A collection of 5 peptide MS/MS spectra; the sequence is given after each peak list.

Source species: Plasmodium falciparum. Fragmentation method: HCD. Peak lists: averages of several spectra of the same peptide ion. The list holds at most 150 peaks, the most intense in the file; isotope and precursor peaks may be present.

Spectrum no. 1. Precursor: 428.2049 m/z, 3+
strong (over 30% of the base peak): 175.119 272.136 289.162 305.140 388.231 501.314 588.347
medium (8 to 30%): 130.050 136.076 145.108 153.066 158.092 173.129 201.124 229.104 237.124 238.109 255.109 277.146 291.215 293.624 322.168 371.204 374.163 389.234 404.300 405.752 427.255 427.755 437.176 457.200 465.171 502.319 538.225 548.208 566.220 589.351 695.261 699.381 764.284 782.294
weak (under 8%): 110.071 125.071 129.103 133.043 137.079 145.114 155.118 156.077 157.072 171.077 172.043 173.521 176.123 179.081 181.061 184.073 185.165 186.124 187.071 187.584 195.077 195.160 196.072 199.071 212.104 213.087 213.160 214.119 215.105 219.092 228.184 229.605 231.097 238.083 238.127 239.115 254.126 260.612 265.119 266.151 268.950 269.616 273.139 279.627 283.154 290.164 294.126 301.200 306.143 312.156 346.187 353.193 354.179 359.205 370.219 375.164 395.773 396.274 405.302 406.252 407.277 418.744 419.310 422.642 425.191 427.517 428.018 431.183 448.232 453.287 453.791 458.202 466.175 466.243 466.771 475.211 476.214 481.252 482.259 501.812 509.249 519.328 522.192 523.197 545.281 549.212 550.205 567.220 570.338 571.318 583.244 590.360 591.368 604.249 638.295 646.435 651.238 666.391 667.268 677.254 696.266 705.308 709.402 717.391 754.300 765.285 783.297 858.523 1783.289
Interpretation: (+144.10)-C(+57.02)C(+57.02)TESLVNR
Certainty: 99%
Peak labels: 133.043 = imm. C(cam), 145.108 = whole tag, 158.092 = y1-NH3, 173.129 = SL-CO internal, 175.119 = y1, 176.123 = y1 isotope, 185.165 = LV-CO internal, 186.124 = VN-CO internal, 201.124 = SL internal, 213.087 = TE-H2O internal, 213.160 = LV internal, 214.119 = VN internal, 231.097 = TE internal, 272.136 = y2-NH3, 273.139 = y2-NH3 isotope, 277.146 = a1, 289.162 = y2, 290.164 = y2 isotope, 305.140 = b1, 306.143 = b1 isotope, 370.219 = y3-H2O, 371.204 = y3-NH3, 388.231 = y3, 389.234 = y3 isotope, 437.176 = a2, 465.171 = b2, 466.175 = b2 isotope, 501.314 = y4, 502.319 = y4 isotope, 538.225 = a3, 548.208 = b3-H2O, 549.212 = b3-H2O isotope, 550.205 = b3-H2O 2nd isotope, 566.220 = b3, 567.220 = b3 isotope, 570.338 = y5-H2O, 571.318 = y5-NH3, 588.347 = y5, 589.351 = y5 isotope, 590.360 = y5 2nd isotope, 591.368 = y5 3rd isotope, 667.268 = a4, 677.254 = b4-H2O, 695.261 = b4, 696.266 = b4 isotope, 699.381 = y6-H2O, 717.391 = y6, 754.300 = a5, 764.284 = b5-H2O, 765.285 = b5-H2O isotope, 782.294 = b5, 783.297 = b5 isotope

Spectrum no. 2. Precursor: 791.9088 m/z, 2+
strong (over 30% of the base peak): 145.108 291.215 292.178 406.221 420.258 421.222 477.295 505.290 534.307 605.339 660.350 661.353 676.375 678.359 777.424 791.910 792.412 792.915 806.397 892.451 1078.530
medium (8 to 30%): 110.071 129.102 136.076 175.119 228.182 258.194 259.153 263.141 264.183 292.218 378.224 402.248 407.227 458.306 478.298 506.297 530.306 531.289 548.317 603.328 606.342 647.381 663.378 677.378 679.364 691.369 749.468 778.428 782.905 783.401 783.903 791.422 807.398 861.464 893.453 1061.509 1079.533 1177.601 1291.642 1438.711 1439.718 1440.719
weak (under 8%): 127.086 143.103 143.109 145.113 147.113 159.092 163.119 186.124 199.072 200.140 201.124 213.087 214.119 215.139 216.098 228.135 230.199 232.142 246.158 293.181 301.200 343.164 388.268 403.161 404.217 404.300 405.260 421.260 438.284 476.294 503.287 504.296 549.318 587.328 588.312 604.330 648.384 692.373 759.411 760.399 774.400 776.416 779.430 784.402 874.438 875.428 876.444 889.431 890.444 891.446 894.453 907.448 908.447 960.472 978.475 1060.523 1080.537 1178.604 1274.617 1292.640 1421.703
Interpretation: (+144.10)-FNVWDTAGQEK(+144.10)
Certainty: 99%
Peak labels: 145.108 = whole tag, 159.092 = imm. W, 186.124 = NV-CO internal, 214.119 = NV internal, 264.183 = a1, 291.215 = y1, 292.178 = b1, 292.218 = y1 isotope, 293.181 = b1 isotope, 378.224 = a2, 402.248 = y2-H2O, 403.161 = WDT internal, 406.221 = b2, 407.227 = b2 isotope, 420.258 = y2, 421.260 = y2 isotope, 477.295 = a3, 478.298 = a3 isotope, 505.290 = b3, 506.297 = b3 isotope, 530.306 = y3-H2O, 531.289 = y3-NH3, 548.317 = y3, 549.318 = y3 isotope, 587.328 = y4-H2O, 588.312 = y4-NH3, 605.339 = y4, 606.342 = y4 isotope, 663.378 = a4, 676.375 = y5, 677.378 = y5 isotope, 691.369 = b4, 692.373 = b4 isotope, 759.411 = y6-H2O, 760.399 = y6-NH3, 777.424 = y6, 778.428 = y6 isotope, 779.430 = y6 2nd isotope, 782.905 = prec-H2O++, 783.401 = prec-NH3++, 783.903 = prec-NH3++ isotope, 784.402 = prec-NH3++ 2nd isotope, 791.910 = prec++, 792.412 = prec++ isotope, 792.915 = prec++ 2nd isotope, 806.397 = b5, 807.398 = b5 isotope, 874.438 = y7-H2O, 875.428 = y7-NH3, 876.444 = y7-NH3 isotope, 889.431 = b6-H2O, 890.444 = b6-H2O isotope, 891.446 = b6-H2O 2nd isotope, 892.451 = y7, 893.453 = y7 isotope, 894.453 = y7 2nd isotope, 907.448 = b6, 908.447 = b6 isotope, 960.472 = b7-H2O, 978.475 = b7, 1060.523 = y8-H2O, 1061.509 = y8-NH3, 1078.530 = y8, 1079.533 = y8 isotope, 1080.537 = y8 2nd isotope, 1177.601 = y9, 1178.604 = y9 isotope, 1291.642 = y10, 1292.640 = y10 isotope

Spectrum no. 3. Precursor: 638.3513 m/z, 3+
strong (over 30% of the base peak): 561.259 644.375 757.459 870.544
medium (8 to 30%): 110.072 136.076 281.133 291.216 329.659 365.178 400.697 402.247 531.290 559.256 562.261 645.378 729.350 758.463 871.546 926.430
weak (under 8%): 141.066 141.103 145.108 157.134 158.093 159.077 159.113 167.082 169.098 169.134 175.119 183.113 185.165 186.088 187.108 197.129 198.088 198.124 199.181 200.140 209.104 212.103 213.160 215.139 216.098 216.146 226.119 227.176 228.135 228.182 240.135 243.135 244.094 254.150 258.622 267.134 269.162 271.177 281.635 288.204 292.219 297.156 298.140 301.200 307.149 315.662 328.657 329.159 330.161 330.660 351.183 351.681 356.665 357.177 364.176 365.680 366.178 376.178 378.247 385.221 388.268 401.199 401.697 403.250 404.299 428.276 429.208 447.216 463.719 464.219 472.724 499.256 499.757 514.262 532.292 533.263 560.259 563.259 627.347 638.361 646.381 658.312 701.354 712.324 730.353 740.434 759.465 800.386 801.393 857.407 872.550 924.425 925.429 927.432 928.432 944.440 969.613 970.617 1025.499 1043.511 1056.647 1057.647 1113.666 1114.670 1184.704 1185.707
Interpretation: (+144.10)-AC(+57.02)ANPAAGSVILLENLR
Certainty: 99%
Peak labels: 141.103 = PA-CO internal, 145.108 = whole tag, 158.093 = y1-NH3, 159.113 = SV-CO internal, 169.098 = PA internal, 175.119 = y1, 185.165 = VI-CO internal, 186.088 = AN internal, 187.108 = SV internal, 198.088 = AGS-H2O internal, 199.181 = IL-CO internal, 200.140 = NL-CO internal, 212.103 = NP internal, 213.160 = VI internal, 215.139 = LE-CO internal, 216.098 = AGS internal, 216.146 = b1, 227.176 = IL internal, 228.135 = NL internal, 240.135 = PAA internal, 243.135 = LE internal, 244.094 = EN internal, 271.177 = y2-NH3, 288.204 = y2, 297.156 = PAAG internal, 357.177 = LEN internal, 376.178 = b2, 385.221 = y3-NH3, 402.247 = y3, 403.250 = y3 isotope, 429.208 = b3-H2O, 447.216 = b3, 514.262 = y4-NH3, 531.290 = y4, 532.292 = y4 isotope, 533.263 = a4, 561.259 = b4, 562.261 = b4 isotope, 563.259 = b4 2nd isotope, 627.347 = y5-NH3, 638.361 = prec+++, 644.375 = y5, 645.378 = y5 isotope, 646.381 = y5 2nd isotope, 658.312 = b5, 701.354 = a6, 712.324 = b6-NH3, 729.350 = b6, 730.353 = b6 isotope, 740.434 = y6-NH3, 757.459 = y6, 758.463 = y6 isotope, 759.465 = y6 2nd isotope, 800.386 = b7, 801.393 = b7 isotope, 857.407 = b8, 870.544 = y7, 871.546 = y7 isotope, 872.550 = y7 2nd isotope, 926.430 = b9-H2O, 927.432 = b9-H2O isotope, 928.432 = b9-H2O 2nd isotope, 944.440 = b9, 969.613 = y8, 970.617 = y8 isotope, 1025.499 = b10-H2O, 1043.511 = b10, 1056.647 = y9, 1057.647 = y9 isotope, 1113.666 = y10, 1114.670 = y10 isotope, 1184.704 = y11, 1185.707 = y11 isotope

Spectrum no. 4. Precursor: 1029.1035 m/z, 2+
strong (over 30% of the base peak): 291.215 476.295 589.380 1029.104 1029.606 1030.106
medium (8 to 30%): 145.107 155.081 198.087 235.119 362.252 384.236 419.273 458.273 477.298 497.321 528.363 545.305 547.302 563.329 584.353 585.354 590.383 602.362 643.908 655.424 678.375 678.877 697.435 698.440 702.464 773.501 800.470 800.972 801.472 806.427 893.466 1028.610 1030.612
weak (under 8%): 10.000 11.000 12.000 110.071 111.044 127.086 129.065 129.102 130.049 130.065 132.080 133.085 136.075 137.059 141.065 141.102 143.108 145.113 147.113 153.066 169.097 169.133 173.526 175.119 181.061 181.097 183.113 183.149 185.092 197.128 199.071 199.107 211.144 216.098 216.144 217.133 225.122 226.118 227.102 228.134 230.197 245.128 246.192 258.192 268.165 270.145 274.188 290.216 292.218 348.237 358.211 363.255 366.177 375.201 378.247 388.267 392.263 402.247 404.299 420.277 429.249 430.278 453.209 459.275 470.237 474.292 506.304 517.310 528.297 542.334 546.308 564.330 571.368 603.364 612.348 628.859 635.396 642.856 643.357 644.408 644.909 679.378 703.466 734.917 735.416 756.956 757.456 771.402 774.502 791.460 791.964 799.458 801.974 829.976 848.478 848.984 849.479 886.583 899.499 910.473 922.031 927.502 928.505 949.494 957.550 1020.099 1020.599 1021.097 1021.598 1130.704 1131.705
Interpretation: (+144.10)-ALESPERPFLAILGGAK(+144.10)
Certainty: 99%
Peak labels: 129.065 = GA internal, 145.107 = whole tag, 185.092 = SP internal, 199.107 = PE-CO internal, 216.144 = b1, 217.133 = PF-CO internal, 227.102 = PE internal, 228.134 = LGG internal, 245.128 = PF internal, 274.188 = y1-NH3, 291.215 = y1, 292.218 = y1 isotope, 358.211 = PFL internal, 362.252 = y2, 363.255 = y2 isotope, 402.247 = y3-NH3, 419.273 = y3, 420.277 = y3 isotope, 429.249 = PFLA internal, 430.278 = a3, 458.273 = b3, 459.275 = b3 isotope, 470.237 = SPER internal, 476.295 = y4, 477.298 = y4 isotope, 517.310 = a4, 542.334 = PFLAI internal, 545.305 = b4, 546.308 = b4 isotope, 589.380 = y5, 590.383 = y5 isotope, 635.396 = y11-NH3++, 642.856 = b10++, 643.357 = b10++ isotope, 643.908 = y11++, 644.408 = y11++ isotope, 644.909 = y11++ 2nd isotope, 655.424 = PFLAIL internal, 678.375 = b11++, 678.877 = b11++ isotope, 679.378 = b11++ 2nd isotope, 702.464 = y6, 703.466 = y6 isotope, 734.917 = b12++, 735.416 = b12++ isotope, 756.956 = y13++, 757.456 = y13++ isotope, 771.402 = b6, 773.501 = y7, 774.502 = y7 isotope, 791.460 = b13++, 791.964 = y14-NH3++, 800.470 = y14++, 800.972 = y14++ isotope, 801.472 = y14++ 2nd isotope, 801.974 = y14++ 3rd isotope, 848.478 = b15++, 848.984 = b15++ isotope, 849.479 = b15++ 2nd isotope, 886.583 = y8, 899.499 = a7, 910.473 = b7-NH3, 927.502 = b7, 928.505 = b7 isotope, 1020.099 = prec-H2O++, 1020.599 = prec-H2O++ isotope, 1021.097 = prec-H2O++ 2nd isotope, 1021.598 = prec-H2O++ 3rd isotope, 1029.104 = prec++, 1029.606 = prec++ isotope, 1030.106 = prec++ 2nd isotope, 1030.612 = prec++ 3rd isotope, 1130.704 = y10, 1131.705 = y10 isotope

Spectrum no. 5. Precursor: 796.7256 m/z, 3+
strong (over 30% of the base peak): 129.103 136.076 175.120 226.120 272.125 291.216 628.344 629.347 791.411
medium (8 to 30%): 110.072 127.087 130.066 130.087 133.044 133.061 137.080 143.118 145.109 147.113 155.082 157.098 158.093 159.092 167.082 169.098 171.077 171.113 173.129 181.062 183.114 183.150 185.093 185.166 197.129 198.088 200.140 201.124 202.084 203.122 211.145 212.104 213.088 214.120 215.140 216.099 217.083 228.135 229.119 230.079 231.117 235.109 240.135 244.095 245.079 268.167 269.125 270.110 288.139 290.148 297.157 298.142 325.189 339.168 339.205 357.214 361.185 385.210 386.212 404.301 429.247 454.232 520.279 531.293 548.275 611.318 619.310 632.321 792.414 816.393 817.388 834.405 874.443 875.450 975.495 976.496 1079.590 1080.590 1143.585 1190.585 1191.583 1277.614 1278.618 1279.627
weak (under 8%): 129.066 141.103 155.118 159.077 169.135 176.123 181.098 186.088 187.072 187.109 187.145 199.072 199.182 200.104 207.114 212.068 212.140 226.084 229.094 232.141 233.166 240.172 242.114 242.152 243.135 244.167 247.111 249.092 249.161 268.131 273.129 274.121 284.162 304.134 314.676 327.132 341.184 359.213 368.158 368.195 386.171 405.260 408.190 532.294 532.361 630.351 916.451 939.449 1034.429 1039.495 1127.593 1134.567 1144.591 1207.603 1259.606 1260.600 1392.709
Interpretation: (+144.10)-DLYANNVLSGGTTM(+15.99)YPGIADR
Certainty: 90%
Peak labels: 136.076 = imm. Y, 137.080 = imm. Y isotope, 145.109 = whole tag, 158.093 = y1-NH3, 175.120 = y1, 176.123 = y1 isotope, 181.098 = y3++, 198.088 = GGT-H2O internal, 202.084 = SGG internal, 216.099 = GGT internal, 232.141 = a1, 242.152 = GIA internal, 268.167 = PGI internal, 290.148 = y2, 314.676 = y6++, 339.205 = PGIA internal, 357.214 = VLSG internal, 361.185 = y3, 454.232 = PGIAD internal, 531.293 = y5, 532.294 = y5 isotope, 611.318 = y6-NH3, 628.344 = y6, 629.347 = y6 isotope, 630.351 = y6 2nd isotope, 791.411 = y7, 792.414 = y7 isotope, 834.405 = y16++, 874.443 = y8-CH4SO, 875.450 = y8-CH4SO isotope, 975.495 = y9-CH4SO, 976.496 = y9-CH4SO isotope, 1039.495 = y9, 1190.585 = y12-CH4SO, 1191.583 = y12-CH4SO isotope, 1277.614 = y13-CH4SO, 1278.618 = y13-CH4SO isotope, 1279.627 = y13-CH4SO 2nd isotope